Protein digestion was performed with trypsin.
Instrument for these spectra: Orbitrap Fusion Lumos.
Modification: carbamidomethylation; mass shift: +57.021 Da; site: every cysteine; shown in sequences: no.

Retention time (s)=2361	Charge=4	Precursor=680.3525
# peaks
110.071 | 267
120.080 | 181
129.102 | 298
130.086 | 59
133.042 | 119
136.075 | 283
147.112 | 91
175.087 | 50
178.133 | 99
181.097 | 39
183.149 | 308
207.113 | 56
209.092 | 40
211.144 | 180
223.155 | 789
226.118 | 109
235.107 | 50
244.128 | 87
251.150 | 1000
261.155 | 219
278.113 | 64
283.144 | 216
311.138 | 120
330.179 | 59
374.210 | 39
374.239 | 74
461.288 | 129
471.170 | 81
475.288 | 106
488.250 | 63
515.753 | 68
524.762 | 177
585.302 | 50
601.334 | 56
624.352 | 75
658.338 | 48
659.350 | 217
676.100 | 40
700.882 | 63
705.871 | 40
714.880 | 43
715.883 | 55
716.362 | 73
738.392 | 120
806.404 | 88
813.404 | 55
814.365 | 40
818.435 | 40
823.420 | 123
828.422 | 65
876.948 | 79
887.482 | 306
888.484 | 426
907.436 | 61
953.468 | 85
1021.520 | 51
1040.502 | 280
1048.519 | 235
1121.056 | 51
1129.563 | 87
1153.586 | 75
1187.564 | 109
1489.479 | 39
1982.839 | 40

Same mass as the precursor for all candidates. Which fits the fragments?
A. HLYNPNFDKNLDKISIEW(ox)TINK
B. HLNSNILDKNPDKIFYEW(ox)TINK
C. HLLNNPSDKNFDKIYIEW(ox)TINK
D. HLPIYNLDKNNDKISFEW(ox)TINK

Answer: D
Looking at matched b and y ions, we get 10 for A, 8 for B, 9 for C and 16 for D.

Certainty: 90%
Assigned peaks: 110.071 H immonium; 120.080 F immonium; 129.102 y1-H2O; 130.086 y1-NH3; 136.075 Y immonium; 147.112 y1; 183.149 internal-LP-CO; 207.113 internal-SF-CO; 211.144 internal-LP; 223.155 a2; 235.107 internal-SF; 244.128 y2-NH3; 251.150 b2; 261.155 y2; 278.113 internal-YN; 330.179 y5-H2O²⁺; 374.210 internal-PIY; 374.239 y3; 461.288 b4; 475.288 y4; 488.250 internal-PIYN; 601.334 internal-PIYNL; 624.352 b5; 659.350 y5-H2O; 676.100 parent-NH3⁴⁺; 716.362 internal-PIYNLD; 738.392 b6; 806.404 y6; 823.420 y20³⁺; 876.948 y14²⁺; 953.468 y7; 1021.520 b17²⁺; 1040.502 y8; 1129.563 y18²⁺; 1153.586 y9